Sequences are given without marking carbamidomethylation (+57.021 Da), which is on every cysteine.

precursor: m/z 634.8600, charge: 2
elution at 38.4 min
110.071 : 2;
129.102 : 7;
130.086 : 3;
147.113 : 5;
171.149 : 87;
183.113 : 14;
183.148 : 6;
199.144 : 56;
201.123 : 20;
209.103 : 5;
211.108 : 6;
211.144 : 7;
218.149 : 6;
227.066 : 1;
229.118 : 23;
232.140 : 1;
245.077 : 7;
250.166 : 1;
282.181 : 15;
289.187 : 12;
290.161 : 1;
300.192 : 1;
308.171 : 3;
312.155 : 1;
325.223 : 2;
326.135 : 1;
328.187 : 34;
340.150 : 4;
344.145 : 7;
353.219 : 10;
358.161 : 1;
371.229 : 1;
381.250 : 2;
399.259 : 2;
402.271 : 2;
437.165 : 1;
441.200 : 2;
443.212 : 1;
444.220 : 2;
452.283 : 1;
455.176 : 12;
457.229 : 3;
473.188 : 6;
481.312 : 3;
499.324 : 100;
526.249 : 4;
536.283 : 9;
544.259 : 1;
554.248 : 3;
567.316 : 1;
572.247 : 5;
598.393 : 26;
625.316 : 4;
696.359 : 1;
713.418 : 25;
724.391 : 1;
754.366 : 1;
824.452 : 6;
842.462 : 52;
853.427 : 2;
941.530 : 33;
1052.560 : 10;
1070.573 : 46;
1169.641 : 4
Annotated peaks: y5 = 499.324; a2 = 171.149; b2 = 199.144; y8 = 842.462; y10 = 1070.573; b3 = 328.187; y9 = 941.530; y6 = 598.393; y7 = 713.418; internal VE = 229.118; y2-NH3 = 201.123; internal PLA = 282.181; y3 = 289.187; y10-H2O = 1052.560; internal PLAA = 353.219; y1-H2O = 129.102; internal ED = 245.077; internal VED = 344.145; internal PL = 211.144; internal VE-H2O = 211.108; internal EVED = 473.188; internal PL-CO = 183.148; y2 = 218.149; y8-H2O = 824.452; y1 = 147.113; internal EVE-H2O = 340.150; y11 = 1169.641; y1-NH3 = 130.086; internal VEVE = 457.229; internal EDVP = 441.200; y4 = 402.271; internal VPLA = 381.250; a3 = 300.192; internal EVE = 358.161; internal VED-H2O = 326.135; internal DVP = 312.155; internal ED-H2O = 227.066; internal VEDV = 443.212
Hits:
#1 VVEVEDVPLAAK (prob. 99%)
Mods: none
Molecular formula: C57H97N13O19
Monoisotopic mass: 1267.7024 Da
Mass error: +2.4 ppm
Explained intensity: 88%
Cleavages seen: 11 of 11
From protein: Transcription initiation factor TFIID subunit 7-like (TAF7L, Q5H9L4)
Observed mass: 1267.705 Da

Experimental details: The sample is from Homo sapiens. The spectra were recorded with HCD fragmentation.